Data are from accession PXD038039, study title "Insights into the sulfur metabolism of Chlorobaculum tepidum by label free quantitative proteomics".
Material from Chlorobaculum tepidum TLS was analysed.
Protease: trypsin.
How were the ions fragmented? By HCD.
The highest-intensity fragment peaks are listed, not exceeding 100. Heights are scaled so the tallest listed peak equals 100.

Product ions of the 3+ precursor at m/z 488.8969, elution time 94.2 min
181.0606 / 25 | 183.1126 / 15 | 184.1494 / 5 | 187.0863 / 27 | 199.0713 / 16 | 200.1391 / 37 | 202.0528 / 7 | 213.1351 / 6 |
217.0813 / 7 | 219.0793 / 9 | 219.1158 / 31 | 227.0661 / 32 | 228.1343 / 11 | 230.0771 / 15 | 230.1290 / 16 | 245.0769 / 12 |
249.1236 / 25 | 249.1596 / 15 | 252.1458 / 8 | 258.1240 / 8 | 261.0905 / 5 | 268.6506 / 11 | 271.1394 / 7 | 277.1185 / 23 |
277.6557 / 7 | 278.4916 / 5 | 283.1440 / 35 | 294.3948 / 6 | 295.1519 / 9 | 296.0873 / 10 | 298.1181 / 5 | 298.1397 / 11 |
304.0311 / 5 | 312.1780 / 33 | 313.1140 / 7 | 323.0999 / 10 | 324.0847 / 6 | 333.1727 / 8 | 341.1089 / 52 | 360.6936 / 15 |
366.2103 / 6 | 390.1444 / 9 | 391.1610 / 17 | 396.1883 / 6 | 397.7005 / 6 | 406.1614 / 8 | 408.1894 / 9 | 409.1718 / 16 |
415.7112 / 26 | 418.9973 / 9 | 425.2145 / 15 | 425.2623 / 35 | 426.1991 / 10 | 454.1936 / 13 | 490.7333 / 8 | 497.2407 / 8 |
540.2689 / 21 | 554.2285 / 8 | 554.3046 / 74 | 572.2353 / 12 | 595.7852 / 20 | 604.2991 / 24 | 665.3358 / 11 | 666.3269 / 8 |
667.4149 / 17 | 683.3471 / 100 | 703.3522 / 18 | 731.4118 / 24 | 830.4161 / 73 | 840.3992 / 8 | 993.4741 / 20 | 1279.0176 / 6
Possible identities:
- EDNLYFEEIHR (confident, 99%)
PTMs: none | Precursor error: +0.5 ppm | Explained intensity: 53% | Cleavages seen: 7 of 10 | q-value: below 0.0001 | Neutral mass: 1463.669 Da | Order taken from the database: E1-D2, N3-L4, H10-R11
Peaks accounted for: 200.1391 is NL-CO internal | 213.1351 is y_3++ | 217.0813 is a_2 | 227.0661 is b_2-H2O | 228.1343 is NL internal | 230.0771 is DN internal | 245.0769 is b_2 | 249.1236 is FE-CO internal | 268.6506 is y_4-H2O++ | 277.1185 is FE internal | 277.6557 is y_4++ | 295.1519 is y_2-NH3 | 312.1780 is y_2 | 333.1727 is y_5-H2O++ | 341.1089 is b_3-H2O | 406.1614 is FEE internal | 415.7112 is y_6++ | 425.2623 is y_3 | 454.1936 is b_4-H2O | 497.2407 is y_7++ | 554.3046 is y_4 | 665.3358 is y_5-H2O | 666.3269 is y_5-NH3 | 683.3471 is y_5 | 830.4161 is y_6 | 993.4741 is y_7